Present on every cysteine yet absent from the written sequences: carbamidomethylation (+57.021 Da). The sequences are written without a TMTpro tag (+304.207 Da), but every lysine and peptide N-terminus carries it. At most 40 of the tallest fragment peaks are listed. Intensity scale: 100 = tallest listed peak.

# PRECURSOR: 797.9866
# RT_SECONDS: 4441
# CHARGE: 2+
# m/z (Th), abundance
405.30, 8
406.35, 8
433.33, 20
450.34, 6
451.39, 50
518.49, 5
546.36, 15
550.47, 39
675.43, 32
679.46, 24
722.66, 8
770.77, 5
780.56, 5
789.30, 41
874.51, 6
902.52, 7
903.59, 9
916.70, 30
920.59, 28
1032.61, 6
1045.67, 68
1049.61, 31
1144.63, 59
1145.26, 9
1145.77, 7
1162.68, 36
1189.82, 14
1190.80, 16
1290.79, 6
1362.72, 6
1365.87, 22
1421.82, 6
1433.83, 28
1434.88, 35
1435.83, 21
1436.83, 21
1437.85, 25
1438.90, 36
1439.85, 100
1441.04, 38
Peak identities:
m/z 451.39: y1 +K
m/z 550.47: y2 +V
m/z 679.46: y3 +E
m/z 920.59: y5 +QL
m/z 1049.61: y6 +E
m/z 1162.68: y7 +L
m/z 433.33: b1 +Q
m/z 546.36: b2 +L
m/z 675.43: b3 +E
m/z 916.70: b5 +QL
m/z 1045.67: b6 +E
m/z 1144.63: b7 +V
m/z 902.52: y5-H2O
m/z 903.59: y5-NH3
m/z 1032.61: y6-NH3
m/z 405.30: a1
m/z 518.49: a2
m/z 789.30: precursor-H2O 2+
Peptide candidates:
1) QLEQLEVK (confidence 99%)
PTMs: only the fixed ones | Mass error: -0.0 ppm | Bonds covered: 6 of 7 | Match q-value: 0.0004 | Protein: Rootletin (Crocc, Q8CJ40) | Residues whose order the peaks leave open: Q4-L5

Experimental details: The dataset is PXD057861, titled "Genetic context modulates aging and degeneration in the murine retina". Organism: Mus musculus. Sample conditions: material: retina; mixed conditions: nine mouse strains at 4, 12 and 18 months, both sexes, plus pooled carrier channel. Protease used: trypsin. Note that the data were acquired on Orbitrap Eclipse with CID fragmentation. Fragment tolerance: 0.5 m/z.